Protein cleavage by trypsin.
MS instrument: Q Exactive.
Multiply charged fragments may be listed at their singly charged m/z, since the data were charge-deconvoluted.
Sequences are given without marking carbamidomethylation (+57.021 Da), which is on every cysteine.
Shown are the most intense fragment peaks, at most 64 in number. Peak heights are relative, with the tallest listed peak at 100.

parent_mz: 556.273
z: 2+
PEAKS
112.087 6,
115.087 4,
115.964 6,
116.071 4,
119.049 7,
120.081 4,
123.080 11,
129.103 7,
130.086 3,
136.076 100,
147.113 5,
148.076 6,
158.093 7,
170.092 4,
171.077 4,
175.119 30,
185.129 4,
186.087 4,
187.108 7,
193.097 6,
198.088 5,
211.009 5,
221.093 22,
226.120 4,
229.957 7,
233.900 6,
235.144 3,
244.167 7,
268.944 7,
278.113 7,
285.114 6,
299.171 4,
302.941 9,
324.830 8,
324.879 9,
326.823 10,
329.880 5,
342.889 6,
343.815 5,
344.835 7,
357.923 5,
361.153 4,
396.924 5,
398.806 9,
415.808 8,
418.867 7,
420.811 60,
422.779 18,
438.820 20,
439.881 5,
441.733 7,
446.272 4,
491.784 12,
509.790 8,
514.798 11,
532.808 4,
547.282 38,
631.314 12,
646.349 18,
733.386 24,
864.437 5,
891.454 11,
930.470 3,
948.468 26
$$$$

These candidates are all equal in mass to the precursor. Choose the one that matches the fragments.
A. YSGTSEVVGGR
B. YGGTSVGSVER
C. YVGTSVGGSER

B; YGGTSVGSVER. Matched b and y fragment ions: 2 for A, 8 for B and 2 for C.

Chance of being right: 99%
Peak labels:
112.09: immonium R-NH3
136.08: immonium Y
158.09: y1-NH3
175.12: y1
187.11: internal SV
193.10: a2
221.09: b2
278.11: b3
361.15: b4-H2O
547.28: y5
646.35: y6
733.39: y7
891.45: y9
930.47: y10-H2O
948.47: y10